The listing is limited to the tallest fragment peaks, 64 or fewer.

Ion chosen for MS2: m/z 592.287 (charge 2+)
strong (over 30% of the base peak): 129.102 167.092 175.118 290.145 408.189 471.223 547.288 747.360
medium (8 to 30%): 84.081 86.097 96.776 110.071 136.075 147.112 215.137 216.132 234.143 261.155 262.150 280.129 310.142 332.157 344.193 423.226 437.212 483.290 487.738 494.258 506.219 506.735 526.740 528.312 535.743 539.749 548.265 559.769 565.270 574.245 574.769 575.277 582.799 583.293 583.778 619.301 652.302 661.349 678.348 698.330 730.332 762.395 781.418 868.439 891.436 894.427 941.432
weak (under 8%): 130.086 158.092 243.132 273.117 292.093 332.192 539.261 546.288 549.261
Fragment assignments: 86.10 -> L/I immonium; 110.07 -> H immonium; 158.09 -> y1-NH3; 175.12 -> y1; 215.14 -> a2; 243.13 -> b2; 273.12 -> y2-NH3; 290.15 -> y2; 437.21 -> b3; 471.22 -> y7^2; 506.22 -> y4; 526.74 -> y8-H2O^2; 535.74 -> y8^2; 565.27 -> b4; 583.78 -> precursor-NH3^2; 619.30 -> y5; 678.35 -> b5; 730.33 -> y6-NH3; 747.36 -> y6; 894.43 -> b7; 941.43 -> y7
First choice: IEH[+57.0215]QITDDR
Confidence in the match: 90%
Modified residues: carbamidomethylation on H3 | Chemical formula: C48H78N16O19 | Intensity explained: 44% | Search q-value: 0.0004 | Measured neutral mass: 1182.559 Da | Order taken from the database: T6-D7

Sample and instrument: Sample conditions: organism: Synechococcus; treatment: cyanophage infection. Proteins were cut into peptides with trypsin. Instrument: Q Exactive, HCD.